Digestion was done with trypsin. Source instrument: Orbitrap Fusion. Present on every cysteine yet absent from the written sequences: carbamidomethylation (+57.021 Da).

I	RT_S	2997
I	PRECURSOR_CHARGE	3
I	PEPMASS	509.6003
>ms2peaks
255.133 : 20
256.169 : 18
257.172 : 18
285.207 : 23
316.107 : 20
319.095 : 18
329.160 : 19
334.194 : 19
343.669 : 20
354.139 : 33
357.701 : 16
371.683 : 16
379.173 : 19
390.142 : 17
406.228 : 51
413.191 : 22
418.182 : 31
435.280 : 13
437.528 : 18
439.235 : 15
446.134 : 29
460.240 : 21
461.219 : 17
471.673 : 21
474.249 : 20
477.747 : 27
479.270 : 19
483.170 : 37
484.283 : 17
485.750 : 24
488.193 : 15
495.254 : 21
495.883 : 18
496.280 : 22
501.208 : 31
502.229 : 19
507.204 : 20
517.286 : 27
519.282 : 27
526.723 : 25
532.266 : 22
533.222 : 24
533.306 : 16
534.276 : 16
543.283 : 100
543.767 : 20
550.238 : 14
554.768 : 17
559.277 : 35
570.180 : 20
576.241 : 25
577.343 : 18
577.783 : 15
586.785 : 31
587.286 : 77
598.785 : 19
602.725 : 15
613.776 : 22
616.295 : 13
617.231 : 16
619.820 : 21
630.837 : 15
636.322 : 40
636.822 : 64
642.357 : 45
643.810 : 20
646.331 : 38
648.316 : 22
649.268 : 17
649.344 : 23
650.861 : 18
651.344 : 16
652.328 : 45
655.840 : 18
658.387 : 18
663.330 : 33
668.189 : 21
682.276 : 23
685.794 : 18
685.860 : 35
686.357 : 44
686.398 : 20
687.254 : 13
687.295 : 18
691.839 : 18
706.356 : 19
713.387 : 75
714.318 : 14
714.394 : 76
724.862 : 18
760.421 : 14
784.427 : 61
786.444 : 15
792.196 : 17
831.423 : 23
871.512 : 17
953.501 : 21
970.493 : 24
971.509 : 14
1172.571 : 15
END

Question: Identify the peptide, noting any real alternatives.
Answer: {"GVVVSDWAAVHSTAK": "99%"}

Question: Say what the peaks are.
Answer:
b3: 256.169
int WAA: 329.160
y4: 406.228
y9++: 485.750
y10-H2O++: 534.276
y5: 543.283
y11-H2O++: 577.783
y11++: 586.785
y12++: 636.322
y6: 642.357
b13-H2O++: 646.331
y13++: 685.860
y13++ iso1: 686.357
y7: 713.387
y8: 784.427
y9-NH3: 953.501
y9: 970.493
y11: 1172.571

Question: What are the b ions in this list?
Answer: b3.

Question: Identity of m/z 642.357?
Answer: m/z 642.357: y6, the last 6 residues (VHSTAK), charge 1+.